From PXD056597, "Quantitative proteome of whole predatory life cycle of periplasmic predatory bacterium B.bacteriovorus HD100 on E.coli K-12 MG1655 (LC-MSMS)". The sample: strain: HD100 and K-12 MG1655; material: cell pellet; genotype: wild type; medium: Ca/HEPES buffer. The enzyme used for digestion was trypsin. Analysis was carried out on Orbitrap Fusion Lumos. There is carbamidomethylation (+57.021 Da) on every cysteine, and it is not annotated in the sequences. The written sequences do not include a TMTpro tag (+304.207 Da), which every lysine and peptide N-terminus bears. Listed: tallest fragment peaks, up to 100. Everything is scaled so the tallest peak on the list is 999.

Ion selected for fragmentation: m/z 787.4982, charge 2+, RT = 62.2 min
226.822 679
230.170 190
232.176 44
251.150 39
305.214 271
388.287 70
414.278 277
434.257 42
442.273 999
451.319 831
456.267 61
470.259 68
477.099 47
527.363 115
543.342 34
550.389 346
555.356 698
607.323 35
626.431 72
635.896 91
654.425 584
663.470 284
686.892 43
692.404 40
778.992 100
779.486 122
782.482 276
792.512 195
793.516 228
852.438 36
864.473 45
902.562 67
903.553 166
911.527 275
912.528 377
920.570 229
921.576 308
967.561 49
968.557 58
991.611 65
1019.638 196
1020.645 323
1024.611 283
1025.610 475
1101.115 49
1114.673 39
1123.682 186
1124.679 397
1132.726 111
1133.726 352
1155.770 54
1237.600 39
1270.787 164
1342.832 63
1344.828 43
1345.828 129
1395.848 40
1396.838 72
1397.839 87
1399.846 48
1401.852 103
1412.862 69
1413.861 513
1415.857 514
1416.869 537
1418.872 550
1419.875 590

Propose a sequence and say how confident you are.
1. HLVQELVK [0.99]

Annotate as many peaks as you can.
305.214,tag ion
414.278,a1
442.273,b1
451.319,y1
456.267,b5^2
470.259,internal LVQE
527.363,a2
550.389,y2
555.356,b2
626.431,a3
654.425,b3
663.470,y3
778.992,p-17^2
782.482,b4
792.512,y4
902.562,y5-18
903.553,y5-17
911.527,b5
920.570,y5
1019.638,y6
1024.611,b6
1123.682,b7
1132.726,y7